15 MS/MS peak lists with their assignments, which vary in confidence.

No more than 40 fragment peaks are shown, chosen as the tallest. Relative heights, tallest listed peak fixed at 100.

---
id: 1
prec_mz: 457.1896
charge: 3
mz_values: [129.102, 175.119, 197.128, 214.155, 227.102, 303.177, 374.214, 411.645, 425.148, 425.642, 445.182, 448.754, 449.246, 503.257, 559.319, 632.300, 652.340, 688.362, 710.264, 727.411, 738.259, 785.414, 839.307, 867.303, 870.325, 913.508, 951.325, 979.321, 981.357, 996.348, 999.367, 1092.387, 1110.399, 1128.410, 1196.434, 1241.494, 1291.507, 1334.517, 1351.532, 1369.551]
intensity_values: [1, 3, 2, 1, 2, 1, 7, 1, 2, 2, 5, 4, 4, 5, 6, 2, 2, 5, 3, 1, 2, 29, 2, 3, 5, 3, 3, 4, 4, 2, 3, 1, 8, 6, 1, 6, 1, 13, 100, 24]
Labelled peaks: 175.119 [y1] | 214.155 [a2] | 303.177 [y2] | 374.214 [y3] | 503.257 [y4] | 632.300 [y5] | 710.264 [a6] | 738.259 [b6] | 839.307 [a7] | 867.303 [b7] | 979.321 [b8-NH3] | 981.357 [y8-H2O] | 996.348 [b8] | 999.367 [y8] | 1110.399 [y9-H2O] | 1128.410 [y9] | 1241.494 [y10] | 1369.551 [precursor]
Peptide call: QLEEAEEEAQR, carrying a calcium ion in place of two protons (+37.947 Da) at an undetermined site (very likely)
From protein: Myosin-9 (MYH9, P35579) | Observed mass: 1368.547 Da

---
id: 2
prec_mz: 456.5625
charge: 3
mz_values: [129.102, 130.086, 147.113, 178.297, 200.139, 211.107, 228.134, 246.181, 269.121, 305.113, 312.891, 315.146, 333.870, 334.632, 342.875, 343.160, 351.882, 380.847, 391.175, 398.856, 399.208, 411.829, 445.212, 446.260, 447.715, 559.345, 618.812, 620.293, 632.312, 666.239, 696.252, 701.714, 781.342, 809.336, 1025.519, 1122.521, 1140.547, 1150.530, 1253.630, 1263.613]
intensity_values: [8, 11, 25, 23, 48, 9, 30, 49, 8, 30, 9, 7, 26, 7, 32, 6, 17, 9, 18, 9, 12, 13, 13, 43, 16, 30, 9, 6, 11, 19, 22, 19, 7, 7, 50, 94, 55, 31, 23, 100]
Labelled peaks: 129.102 [y1-H2O] | 130.086 [y1-NH3] | 147.113 [y1] | 200.139 [a2] | 211.107 [b2-NH3] | 228.134 [b2] | 246.181 [y2] | 343.160 [b3] | 446.260 [y4] | 447.715 [y8-H2O^2+] | 559.345 [y5] | 696.252 [b6] | 781.342 [a7] | 809.336 [b7] | 1025.519 [y9] | 1140.547 [y10] | 1253.630 [y11]
Peptide call: NLDLDSIIAEVK with a calcium ion in place of two protons (+37.947 Da) (unlocalised) (very likely)
Observed mass: 1366.666 Da

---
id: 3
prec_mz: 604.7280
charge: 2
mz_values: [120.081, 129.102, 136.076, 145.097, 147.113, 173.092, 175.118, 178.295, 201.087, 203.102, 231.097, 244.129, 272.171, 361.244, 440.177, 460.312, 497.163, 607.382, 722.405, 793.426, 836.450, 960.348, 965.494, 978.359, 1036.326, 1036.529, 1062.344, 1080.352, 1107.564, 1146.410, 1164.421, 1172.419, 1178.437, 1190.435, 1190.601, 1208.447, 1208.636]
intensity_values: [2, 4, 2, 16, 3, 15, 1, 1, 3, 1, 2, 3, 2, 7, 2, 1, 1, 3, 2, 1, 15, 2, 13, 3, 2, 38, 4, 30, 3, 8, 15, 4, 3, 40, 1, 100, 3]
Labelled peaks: none
Peptide call: none found
Observed mass: 1207.441 Da

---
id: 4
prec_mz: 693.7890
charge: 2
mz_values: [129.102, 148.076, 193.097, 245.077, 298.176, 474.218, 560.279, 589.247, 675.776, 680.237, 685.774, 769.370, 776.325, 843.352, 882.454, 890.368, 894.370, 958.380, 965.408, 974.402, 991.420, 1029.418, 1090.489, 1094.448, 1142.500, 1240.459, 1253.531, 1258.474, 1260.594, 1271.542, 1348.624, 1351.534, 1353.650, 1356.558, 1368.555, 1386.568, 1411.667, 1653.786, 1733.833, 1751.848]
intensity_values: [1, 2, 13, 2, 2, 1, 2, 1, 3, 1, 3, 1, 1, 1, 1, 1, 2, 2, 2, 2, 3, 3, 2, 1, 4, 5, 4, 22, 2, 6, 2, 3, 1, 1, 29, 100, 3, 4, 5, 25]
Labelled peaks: 129.102 [y1-H2O] | 245.077 [b2] | 843.352 [y8] | 958.380 [y9] | 1029.418 [y10] | 1142.500 [y11] | 1240.459 [b12] | 1253.531 [y12-H2O] | 1271.542 [y12] | 1386.568 [precursor]
Peptide call: DELADEIANSSGK, carrying a calcium ion in place of two protons (+37.947 Da) at an undetermined site (toss-up)
Observed mass: 1385.563 Da

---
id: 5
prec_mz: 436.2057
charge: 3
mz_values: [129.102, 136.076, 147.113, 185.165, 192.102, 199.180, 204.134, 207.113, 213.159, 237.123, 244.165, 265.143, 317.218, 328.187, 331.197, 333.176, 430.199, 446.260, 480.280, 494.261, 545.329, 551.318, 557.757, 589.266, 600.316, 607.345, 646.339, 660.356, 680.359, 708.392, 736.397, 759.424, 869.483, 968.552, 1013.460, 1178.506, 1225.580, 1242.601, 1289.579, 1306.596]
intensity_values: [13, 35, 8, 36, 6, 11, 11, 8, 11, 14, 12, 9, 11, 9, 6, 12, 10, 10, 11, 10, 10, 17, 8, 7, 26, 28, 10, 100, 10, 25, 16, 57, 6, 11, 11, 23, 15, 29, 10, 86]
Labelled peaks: 129.102 [y1-H2O] | 136.076 [imm(Y)] | 147.113 [y1] | 204.134 [y2] | 317.218 [y3] | 430.199 [precursor-H2O^3+] | 480.280 [y4] | 551.318 [y5] | 680.359 [y6] | 1013.460 [y9-H2O] | 1306.596 [precursor]
Peptide call: M[+15.9949]KEIAEAYLGK with a calcium ion in place of two protons (+37.947 Da); the site is not settled (likely)
Observed mass: 1305.595 Da

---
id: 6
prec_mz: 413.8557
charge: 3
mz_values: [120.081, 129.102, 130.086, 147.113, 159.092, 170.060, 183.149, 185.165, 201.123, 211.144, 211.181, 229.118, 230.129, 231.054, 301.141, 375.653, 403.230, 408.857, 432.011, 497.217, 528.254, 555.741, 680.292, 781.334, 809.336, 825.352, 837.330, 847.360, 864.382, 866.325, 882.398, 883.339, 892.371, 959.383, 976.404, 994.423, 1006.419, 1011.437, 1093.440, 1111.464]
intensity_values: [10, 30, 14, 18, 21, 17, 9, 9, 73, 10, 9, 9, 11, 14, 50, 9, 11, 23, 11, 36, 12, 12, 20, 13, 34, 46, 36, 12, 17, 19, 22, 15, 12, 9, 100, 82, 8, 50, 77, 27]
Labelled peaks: none
Peptide call: unassigned
Observed mass: 1238.545 Da

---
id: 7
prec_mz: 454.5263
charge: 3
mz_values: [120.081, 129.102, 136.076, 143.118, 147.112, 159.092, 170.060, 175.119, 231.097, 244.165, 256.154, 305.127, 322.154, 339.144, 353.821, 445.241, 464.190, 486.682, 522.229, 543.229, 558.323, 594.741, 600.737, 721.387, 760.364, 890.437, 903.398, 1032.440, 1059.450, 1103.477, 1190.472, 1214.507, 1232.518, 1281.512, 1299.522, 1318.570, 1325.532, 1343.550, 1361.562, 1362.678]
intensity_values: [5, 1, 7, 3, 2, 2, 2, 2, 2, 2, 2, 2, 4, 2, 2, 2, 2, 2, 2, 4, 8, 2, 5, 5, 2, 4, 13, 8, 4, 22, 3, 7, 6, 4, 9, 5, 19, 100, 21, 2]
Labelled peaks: 120.081 [imm(F)] | 175.119 [y1] | 231.097 [a2] | 543.229 [y9-H2O^2+] | 1032.440 [y8] | 1103.477 [y9] | 1214.507 [y10-H2O] | 1232.518 [y10] | 1361.562 [precursor]
Peptide call: EEAENTLQSFR + a calcium ion in place of two protons (+37.947 Da) (site open) (long shot)
Observed mass: 1360.557 Da

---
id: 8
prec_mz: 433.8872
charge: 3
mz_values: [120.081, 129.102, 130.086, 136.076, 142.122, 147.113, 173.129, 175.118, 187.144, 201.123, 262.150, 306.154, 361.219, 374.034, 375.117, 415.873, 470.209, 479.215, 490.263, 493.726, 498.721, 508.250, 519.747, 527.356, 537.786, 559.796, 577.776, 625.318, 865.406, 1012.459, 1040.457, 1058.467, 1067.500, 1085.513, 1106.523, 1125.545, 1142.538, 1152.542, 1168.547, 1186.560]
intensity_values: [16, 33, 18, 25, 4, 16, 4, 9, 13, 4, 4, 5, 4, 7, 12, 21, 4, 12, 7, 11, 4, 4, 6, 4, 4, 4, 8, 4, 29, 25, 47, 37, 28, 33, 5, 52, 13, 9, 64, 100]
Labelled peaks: none
Peptide call: no reliable match
Observed mass: 1298.640 Da

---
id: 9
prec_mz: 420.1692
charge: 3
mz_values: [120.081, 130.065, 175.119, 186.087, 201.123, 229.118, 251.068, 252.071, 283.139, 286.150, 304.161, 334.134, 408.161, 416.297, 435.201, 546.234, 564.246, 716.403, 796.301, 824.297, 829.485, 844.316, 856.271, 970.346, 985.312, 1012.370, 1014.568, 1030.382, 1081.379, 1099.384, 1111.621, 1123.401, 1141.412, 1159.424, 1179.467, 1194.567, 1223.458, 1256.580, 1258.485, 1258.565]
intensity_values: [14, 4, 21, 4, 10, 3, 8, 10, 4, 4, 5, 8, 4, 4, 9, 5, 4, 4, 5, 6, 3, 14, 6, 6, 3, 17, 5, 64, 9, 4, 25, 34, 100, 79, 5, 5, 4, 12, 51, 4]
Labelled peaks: 175.119 [y1] | 201.123 [a2] | 229.118 [b2] | 286.150 [y2-H2O] | 304.161 [y2] | 435.201 [y3] | 546.234 [y4-H2O] | 564.246 [y4] | 796.301 [a7] | 824.297 [b7] | 844.316 [y6] | 1012.370 [y8-H2O] | 1030.382 [y8] | 1141.412 [y9-H2O] | 1159.424 [y9] | 1258.485 [precursor]
Peptide call: VEGELEEMER and a calcium ion in place of two protons (+37.947 Da), position not fixed by the fragments (very likely)
From protein: Myosin-10 (MYH10, P35580) | Observed mass: 1257.486 Da

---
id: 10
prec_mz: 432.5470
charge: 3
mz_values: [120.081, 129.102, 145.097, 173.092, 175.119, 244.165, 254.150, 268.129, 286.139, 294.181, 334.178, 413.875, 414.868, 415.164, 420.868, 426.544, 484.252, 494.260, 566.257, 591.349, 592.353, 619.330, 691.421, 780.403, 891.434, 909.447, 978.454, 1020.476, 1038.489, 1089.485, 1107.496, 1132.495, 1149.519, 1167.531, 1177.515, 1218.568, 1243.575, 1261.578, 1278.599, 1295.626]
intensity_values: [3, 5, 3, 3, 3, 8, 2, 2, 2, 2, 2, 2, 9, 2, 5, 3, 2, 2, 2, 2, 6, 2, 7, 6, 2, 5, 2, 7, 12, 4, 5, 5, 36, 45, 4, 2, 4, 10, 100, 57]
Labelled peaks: none
Peptide call: no peptide assigned
Observed mass: 1294.619 Da

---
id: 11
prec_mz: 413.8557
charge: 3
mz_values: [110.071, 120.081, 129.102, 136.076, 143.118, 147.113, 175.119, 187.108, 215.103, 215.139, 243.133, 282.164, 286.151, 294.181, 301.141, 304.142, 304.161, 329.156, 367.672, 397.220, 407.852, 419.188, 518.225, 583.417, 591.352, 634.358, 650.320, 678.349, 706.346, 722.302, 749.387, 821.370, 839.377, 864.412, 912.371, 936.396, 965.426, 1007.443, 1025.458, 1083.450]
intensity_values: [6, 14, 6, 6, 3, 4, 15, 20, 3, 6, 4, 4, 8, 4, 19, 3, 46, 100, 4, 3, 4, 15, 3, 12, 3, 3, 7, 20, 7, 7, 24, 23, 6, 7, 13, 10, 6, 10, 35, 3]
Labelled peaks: none
Peptide call: none found
Observed mass: 1238.545 Da

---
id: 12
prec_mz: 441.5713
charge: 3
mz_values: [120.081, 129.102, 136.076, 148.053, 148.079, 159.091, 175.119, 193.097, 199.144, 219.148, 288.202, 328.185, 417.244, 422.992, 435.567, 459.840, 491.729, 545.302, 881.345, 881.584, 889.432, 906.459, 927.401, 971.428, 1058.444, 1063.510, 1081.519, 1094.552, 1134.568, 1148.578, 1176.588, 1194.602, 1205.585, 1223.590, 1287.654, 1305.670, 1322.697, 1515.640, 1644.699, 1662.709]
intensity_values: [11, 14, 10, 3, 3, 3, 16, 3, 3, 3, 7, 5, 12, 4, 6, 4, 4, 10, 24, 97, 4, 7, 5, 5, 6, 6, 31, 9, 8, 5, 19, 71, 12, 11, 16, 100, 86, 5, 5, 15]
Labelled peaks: 175.119 [y1] | 417.244 [y3] | 435.567 [precursor-H2O^3+] | 491.729 [y8^2+] | 889.432 [b8-NH3] | 906.459 [b8] | 1063.510 [y9-H2O] | 1081.519 [y9] | 1148.578 [b10] | 1176.588 [y10-H2O] | 1194.602 [y10] | 1322.697 [precursor]
Peptide call: KLVIIEGDLER plus a calcium ion in place of two protons (+37.947 Da), site not determined (very likely)
From protein: Tropomyosin alpha-3 chain (TPM3, P06753) | Observed mass: 1321.692 Da

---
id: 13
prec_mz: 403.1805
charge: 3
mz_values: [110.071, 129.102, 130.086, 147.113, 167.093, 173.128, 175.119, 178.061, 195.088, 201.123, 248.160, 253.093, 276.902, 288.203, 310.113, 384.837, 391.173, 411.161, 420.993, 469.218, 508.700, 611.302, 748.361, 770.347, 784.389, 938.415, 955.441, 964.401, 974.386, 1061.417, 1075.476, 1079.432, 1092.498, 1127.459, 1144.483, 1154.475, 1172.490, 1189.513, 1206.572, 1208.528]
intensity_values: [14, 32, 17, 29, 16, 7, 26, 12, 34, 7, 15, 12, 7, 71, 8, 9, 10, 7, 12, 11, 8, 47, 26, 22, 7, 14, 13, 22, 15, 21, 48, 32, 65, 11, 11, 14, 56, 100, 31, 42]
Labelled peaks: none
Peptide call: not identified
Observed mass: 1206.520 Da

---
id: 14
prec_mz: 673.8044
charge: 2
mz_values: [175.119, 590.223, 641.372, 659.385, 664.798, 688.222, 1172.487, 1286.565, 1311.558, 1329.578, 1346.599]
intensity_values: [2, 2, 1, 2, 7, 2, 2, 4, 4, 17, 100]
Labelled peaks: 175.119 [y1] | 641.372 [y5-H2O] | 659.385 [y5] | 664.798 [precursor-H2O^2+] | 688.222 [b5] | 1172.487 [b9] | 1346.599 [precursor]
Peptide call: NKYEDEINKR, carrying a calcium ion in place of two protons (+37.947 Da) at an undetermined site (toss-up)
Observed mass: 1345.594 Da

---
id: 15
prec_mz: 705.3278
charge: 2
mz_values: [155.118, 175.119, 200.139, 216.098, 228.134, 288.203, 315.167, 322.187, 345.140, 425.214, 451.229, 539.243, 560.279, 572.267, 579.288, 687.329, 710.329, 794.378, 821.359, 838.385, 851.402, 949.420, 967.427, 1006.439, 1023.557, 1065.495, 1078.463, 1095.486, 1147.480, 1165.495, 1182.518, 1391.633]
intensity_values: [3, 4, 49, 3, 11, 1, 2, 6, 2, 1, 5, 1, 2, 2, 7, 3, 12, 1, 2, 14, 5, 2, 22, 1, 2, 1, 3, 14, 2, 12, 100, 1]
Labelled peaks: 175.119 [y1] | 200.139 [a2] | 216.098 [SQ internal] | 228.134 [b2] | 315.167 [b3] | 322.187 [y2] | 345.140 [SQE internal] | 425.214 [b4-H2O] | 451.229 [y3] | 539.243 [y8-H2O^2+] | 572.267 [b5] | 579.288 [y4] | 710.329 [y5] | 821.359 [y6-NH3] | 838.385 [y6] | 949.420 [y7-H2O] | 967.427 [y7] | 1078.463 [y8-NH3] | 1095.486 [y8] | 1165.495 [y9-NH3] | 1182.518 [y9]
Peptide call: [+57.0215]-GISQEQMQEFR (likely)
Observed mass: 1408.641 Da

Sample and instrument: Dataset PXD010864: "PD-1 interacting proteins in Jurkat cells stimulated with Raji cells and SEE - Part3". Organism(s): Homo sapiens. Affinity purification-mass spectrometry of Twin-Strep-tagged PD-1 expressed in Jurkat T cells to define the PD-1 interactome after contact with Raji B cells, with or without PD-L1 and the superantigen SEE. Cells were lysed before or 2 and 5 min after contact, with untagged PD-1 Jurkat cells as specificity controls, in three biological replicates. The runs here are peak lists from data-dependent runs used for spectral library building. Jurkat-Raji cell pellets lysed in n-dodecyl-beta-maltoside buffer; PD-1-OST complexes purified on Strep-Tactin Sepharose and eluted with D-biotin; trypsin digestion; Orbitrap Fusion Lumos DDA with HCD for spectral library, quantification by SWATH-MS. Proteins were subjected to digestion with trypsin. Spectrometer: Orbitrap Fusion Lumos. Peaks come from MaxQuant's processed lists, in which most multiply charged fragments are given as 1+.